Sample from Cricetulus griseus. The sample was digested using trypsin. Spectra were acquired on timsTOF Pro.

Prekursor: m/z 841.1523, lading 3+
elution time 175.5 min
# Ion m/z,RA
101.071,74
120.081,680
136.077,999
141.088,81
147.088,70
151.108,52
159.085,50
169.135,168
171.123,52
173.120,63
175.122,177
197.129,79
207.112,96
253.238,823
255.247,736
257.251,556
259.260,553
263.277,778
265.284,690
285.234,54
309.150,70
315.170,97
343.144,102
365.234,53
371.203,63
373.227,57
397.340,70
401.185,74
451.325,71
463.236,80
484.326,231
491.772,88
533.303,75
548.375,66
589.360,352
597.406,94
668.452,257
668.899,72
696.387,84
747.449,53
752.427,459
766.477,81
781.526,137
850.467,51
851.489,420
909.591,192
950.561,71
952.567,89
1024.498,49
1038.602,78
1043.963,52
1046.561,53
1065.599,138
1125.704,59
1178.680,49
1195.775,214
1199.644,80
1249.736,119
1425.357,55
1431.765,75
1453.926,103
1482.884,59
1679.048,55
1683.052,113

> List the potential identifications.
- (tmtpro)-VGQYVVDLASFEQLALPVLR [99%]

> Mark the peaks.
136.077 = imm(Y) | 120.081 = imm(F) | 752.427 = b4 | 851.489 = b5 | 589.360 = b3 | 668.452 = y6 | 484.326 = y4 | 909.591 = y8 | 175.122 = y1 | 1065.599 = b7 | 781.526 = y7 | 1249.736 = b9 | 597.406 = y5 | 101.071 = imm(Q) | 950.561 = b6 | 1178.680 = b8

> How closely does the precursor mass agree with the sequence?
The calculated value is m/z 841.1498, and the resulting error is +2.9 ppm.